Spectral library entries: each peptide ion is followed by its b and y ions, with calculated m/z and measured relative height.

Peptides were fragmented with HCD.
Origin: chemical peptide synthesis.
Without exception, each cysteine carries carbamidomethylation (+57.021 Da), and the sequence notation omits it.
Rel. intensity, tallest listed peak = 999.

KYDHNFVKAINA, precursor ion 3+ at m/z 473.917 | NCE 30
204.098 [760] [y(2)]
272.629 [282] [b(4)^2]
292.166 [65] [b(2)]
317.182 [65] [y(3)]
329.651 [652] [b(5)^2]
388.219 [87] [y(4)]
403.185 [413] [b(6)^2]
407.193 [174] [b(3)]
452.719 [239] [b(7)^2]
507.280 [174] [y(9)^2]
516.314 [369] [y(5)]
516.767 [239] [b(8)^2]
544.251 [869] [b(4)]
552.285 [999] [b(9)^2]
564.793 [152] [y(10)^2]
608.827 [500] [b(10)^2]
615.382 [413] [y(6)]
646.325 [326] [y(11)^2]
658.294 [239] [b(5)]
665.849 [130] [b(11)^2]
762.451 [174] [y(7)]
805.363 [152] [b(6)]
904.431 [500] [b(7)]

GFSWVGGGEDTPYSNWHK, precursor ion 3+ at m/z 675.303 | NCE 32
147.113 [140] [y(1)]
205.097 [310] [b(2)]
284.172 [190] [y(2)]
292.129 [190] [b(3)]
466.225 [220] [y(7)^2]
470.251 [90] [y(3)]
478.208 [50] [b(4)]
516.749 [70] [y(8)^2]
574.262 [20] [y(9)^2]
577.277 [40] [b(5)]
584.294 [80] [y(4)]
667.294 [40] [y(11)^2]
671.326 [240] [y(5)]
695.805 [100] [y(12)^2]
724.315 [450] [y(13)^2]
773.850 [260] [y(14)^2]
834.389 [140] [y(6)]
866.889 [30] [y(15)^2]
910.405 [40] [y(16)^2]
931.442 [999] [y(7)]
1032.490 [170] [y(8)]
1147.517 [150] [y(9)]
1276.559 [10] [y(10)]
1333.581 [20] [y(11)]
1390.602 [20] [y(12)]
1447.624 [110] [y(13)]
1546.692 [20] [y(14)]

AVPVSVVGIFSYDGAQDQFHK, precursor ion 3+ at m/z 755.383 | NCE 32
147.113 [230] [y(1)]
171.113 [350] [b(2)]
268.166 [170] [b(3)]
431.240 [310] [y(3)]
465.725 [250] [y(8)^2]
523.239 [200] [y(9)^2]
559.299 [340] [y(4)]
604.770 [220] [y(10)^2]
648.286 [230] [y(11)^2]
652.403 [390] [b(7)]
674.326 [350] [y(5)]
721.820 [519] [y(12)^2]
778.362 [70] [y(13)^2]
802.384 [370] [y(6)]
806.873 [430] [y(14)^2]
856.407 [390] [y(15)^2]
873.421 [240] [y(7)]
905.942 [70] [y(16)^2]
930.443 [999] [y(8)]
949.458 [639] [y(17)^2]
998.992 [60] [y(18)^2]
1045.470 [939] [y(9)]
1047.518 [300] [y(19)^2]
1208.533 [410] [y(10)]
1295.565 [689] [y(11)]
1442.634 [579] [y(12)]
1612.739 [160] [y(14)]

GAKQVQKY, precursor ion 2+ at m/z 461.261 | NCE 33
129.066 [260] [b(2)]
182.081 [490] [y(1)]
257.161 [420] [b(3)]
310.176 [999] [y(2)]
385.219 [649] [b(4)]
397.232 [350] [y(6)^2]
438.235 [290] [y(3)]
484.288 [939] [b(5)]
537.303 [280] [y(4)]
612.346 [360] [b(6)]
665.362 [310] [y(5)]
793.457 [250] [y(6)]

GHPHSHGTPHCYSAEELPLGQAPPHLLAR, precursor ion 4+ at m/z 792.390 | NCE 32
175.119 [60] [y(1)]
195.088 [340] [b(2)]
246.156 [20] [y(2)]
305.195 [80] [y(5)^2]
353.722 [90] [y(6)^2]
359.240 [50] [y(3)]
402.248 [460] [y(7)^2]
429.199 [40] [b(4)]
437.767 [40] [y(8)^2]
472.324 [60] [y(4)]
516.231 [20] [b(5)]
523.239 [30] [b(10)^2]
530.307 [50] [y(10)^2]
552.564 [50] [b(15)^3]
595.578 [70] [b(16)^3]
603.255 [40] [b(11)^2]
609.383 [50] [y(5)]
633.273 [20] [b(17)^3]
635.375 [150] [y(12)^2]
653.290 [20] [b(6)]
684.786 [50] [b(12)^2]
706.436 [250] [y(6)]
710.312 [20] [b(7)]
728.302 [40] [b(13)^2]
763.821 [70] [b(14)^2]
803.489 [999] [y(7)]
811.359 [90] [b(8)]
828.342 [170] [b(15)^2]
874.526 [220] [y(8)]
892.863 [500] [b(16)^2]
949.405 [400] [b(17)^2]
997.932 [30] [b(18)^2]
1002.584 [70] [y(9)]
1045.471 [50] [b(10)]
1054.474 [20] [b(19)^2]
1059.606 [250] [y(10)]
1147.014 [20] [b(21)^2]
1172.690 [80] [y(11)]
1269.743 [170] [y(12)]
1897.803 [10] [b(17)]

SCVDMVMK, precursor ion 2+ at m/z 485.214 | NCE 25
147.113 [70] [y(1)]
248.070 [509] [b(2)]
278.153 [120] [y(2)]
347.138 [50] [b(3)]
377.222 [40] [y(3)]
441.698 [220] [y(7)^2]
462.165 [30] [b(4)]
508.262 [80] [y(4)]
593.206 [20] [b(5)]
623.289 [390] [y(5)]
692.274 [20] [b(6)]
722.358 [999] [y(6)]
882.388 [40] [y(7)]

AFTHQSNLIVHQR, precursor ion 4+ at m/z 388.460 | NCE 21
175.119 [10] [y(1)]
219.113 [70] [b(2)]
220.622 [60] [y(3)^2]
270.156 [80] [y(4)^2]
303.178 [50] [y(2)]
326.698 [50] [y(5)^2]
383.240 [40] [y(6)^2]
411.227 [220] [y(10)^3]
440.236 [190] [y(3)]
444.909 [999] [y(11)^3]
483.778 [70] [y(8)^2]
493.932 [639] [y(12)^3]
539.305 [400] [y(4)]
547.807 [130] [y(9)^2]
616.336 [50] [y(10)^2]
652.389 [70] [y(5)]
899.437 [10] [b(8)]

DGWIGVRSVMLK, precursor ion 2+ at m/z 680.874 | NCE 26
147.113 [280] [y(1)]
260.197 [210] [y(2)]
359.135 [290] [b(3)]
391.237 [100] [y(3)]
445.268 [30] [y(8)^2]
472.219 [40] [b(4)]
485.759 [40] [b(9)^2]
501.810 [130] [y(9)^2]
529.241 [20] [b(5)]
551.279 [60] [b(10)^2]
577.338 [10] [y(5)]
594.850 [110] [y(10)^2]
607.821 [20] [b(11)^2]
623.360 [999] [y(11)^2]
733.439 [70] [y(6)]
784.410 [30] [b(7)]
832.507 [30] [y(7)]
889.529 [390] [y(8)]
970.510 [150] [b(9)]
1002.613 [170] [y(9)]
1101.551 [370] [b(10)]
1214.635 [360] [b(11)]

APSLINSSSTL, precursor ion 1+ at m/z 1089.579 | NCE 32
169.097 [160] [b(2)]
233.150 [60] [y(2)]
256.129 [519] [b(3)]
320.182 [30] [y(3)]
369.213 [999] [b(4)]
407.214 [10] [y(4)]
482.297 [529] [b(5)]
494.246 [30] [y(5)]
596.340 [270] [b(6)]
608.289 [70] [y(6)]
683.372 [140] [b(7)]
721.373 [50] [y(7)]
770.404 [70] [b(8)]
857.436 [30] [b(9)]
958.484 [20] [b(10)]
1018.542 [50] [y(10)]

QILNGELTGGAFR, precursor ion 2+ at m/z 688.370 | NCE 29
175.119 [83] [y(1)]
242.150 [444] [b(2)]
322.187 [69] [y(2)]
355.234 [125] [b(3)]
393.224 [14] [y(3)]
450.246 [55] [y(4)]
507.267 [347] [y(5)]
511.257 [28] [y(10)^2]
567.799 [14] [y(11)^2]
608.315 [541] [y(6)]
721.399 [500] [y(7)]
850.442 [166] [y(8)]
907.463 [611] [y(9)]
1021.506 [777] [y(10)]
1134.590 [999] [y(11)]
1247.674 [42] [y(12)]

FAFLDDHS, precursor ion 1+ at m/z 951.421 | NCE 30
219.113 [410] [b(2)]
243.109 [999] [y(2)]
358.136 [579] [y(3)]
366.181 [519] [b(3)]
473.163 [599] [y(4)]
479.265 [70] [b(4)]
586.247 [350] [y(5)]
594.292 [90] [b(5)]
709.319 [110] [b(6)]
733.315 [400] [y(6)]
804.352 [120] [y(7)]
846.378 [370] [b(7)]

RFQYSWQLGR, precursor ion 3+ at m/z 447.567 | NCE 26
175.119 [80] [y(1)]
216.621 [40] [b(3)^2]
232.140 [300] [y(2)]
237.145 [10] [y(4)^2]
298.153 [20] [b(4)^2]
304.177 [80] [b(2)]
330.185 [80] [y(5)^2]
341.669 [130] [b(5)^2]
345.224 [869] [y(3)]
432.235 [639] [b(3)]
434.709 [20] [b(6)^2]
473.283 [999] [y(4)]
595.299 [589] [b(4)]
659.362 [669] [y(5)]
682.331 [899] [b(5)]
746.394 [170] [y(6)]
868.410 [190] [b(6)]
909.458 [30] [y(7)]
996.469 [80] [b(7)]